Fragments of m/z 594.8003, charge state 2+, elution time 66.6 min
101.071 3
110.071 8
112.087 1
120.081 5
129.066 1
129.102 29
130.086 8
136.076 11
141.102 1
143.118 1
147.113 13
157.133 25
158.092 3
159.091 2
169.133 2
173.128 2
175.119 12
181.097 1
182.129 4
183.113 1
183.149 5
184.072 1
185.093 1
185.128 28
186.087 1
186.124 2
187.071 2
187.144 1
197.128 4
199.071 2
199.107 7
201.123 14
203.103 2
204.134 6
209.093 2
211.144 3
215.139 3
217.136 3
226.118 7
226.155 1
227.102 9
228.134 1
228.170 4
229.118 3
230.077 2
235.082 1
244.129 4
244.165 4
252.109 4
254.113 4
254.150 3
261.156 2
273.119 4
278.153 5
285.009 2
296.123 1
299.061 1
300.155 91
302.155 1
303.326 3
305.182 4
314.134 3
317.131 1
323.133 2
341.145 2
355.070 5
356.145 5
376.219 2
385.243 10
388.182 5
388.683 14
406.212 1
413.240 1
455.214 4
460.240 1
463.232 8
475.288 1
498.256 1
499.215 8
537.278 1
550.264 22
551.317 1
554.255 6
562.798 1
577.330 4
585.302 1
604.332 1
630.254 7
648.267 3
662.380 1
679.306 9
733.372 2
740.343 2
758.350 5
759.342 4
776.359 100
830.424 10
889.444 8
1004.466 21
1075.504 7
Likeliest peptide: LADLPESGQMK
Certainty: firm
Modified residues: none
Precursor mass error: +0.4 ppm
Backbone bonds with an ion: 10 of 10
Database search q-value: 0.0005
Order not shown by the fragments: none
Ion assignments:
| m/z | ion |
|---|---|
| 776.359 | y7 |
| 300.155 | b3 |
| 129.102 | y1-18 |
| 185.128 | b2 |
| 157.133 | a2 |
| 550.264 | y5 |
| 1004.466 | y9 |
| 388.683 | y7^2+ |
| 201.123 | int DL-28 |
| 147.113 | y1 |
| 385.243 | a4 |
| 679.306 | y6 |
| 227.102 | int PE |
| 463.232 | y4 |
| 499.215 | int PESGQ |
| 889.444 | y8 |
| 130.086 | y1-17 |
| 630.254 | int PESGQM |
| 1075.504 | y10 |
| 199.107 | int PE-28 |
| 183.149 | int LP-28 |
| 278.153 | y2 |
| 758.350 | y7-18 |
| 273.119 | int SGQ |
| 455.214 | int DLPE |
| 229.118 | int DL |
| 101.071 | immonium Q |
| 211.144 | int LP |
| 314.134 | int PES |
| 158.092 | int GQ-28 |
| 209.093 | int PE-18 |
| 187.071 | int AD |
| 186.087 | int GQ |
| 406.212 | y3 |
| 413.240 | b4 |
| 296.123 | int PES-18 |

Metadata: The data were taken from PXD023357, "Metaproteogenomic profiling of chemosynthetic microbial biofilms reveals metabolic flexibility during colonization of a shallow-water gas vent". Proteins extracted in Laemmli buffer with DTT, sonication, 95 °C, then urea; SDS-PAGE in-gel tryptic digest; label-free nanoLC-MS/MS on C18 with Q Exactive HF, data-dependent top-20 HCD; X!Tandem search against metagenomes. Enzymatic digestion was performed using trypsin.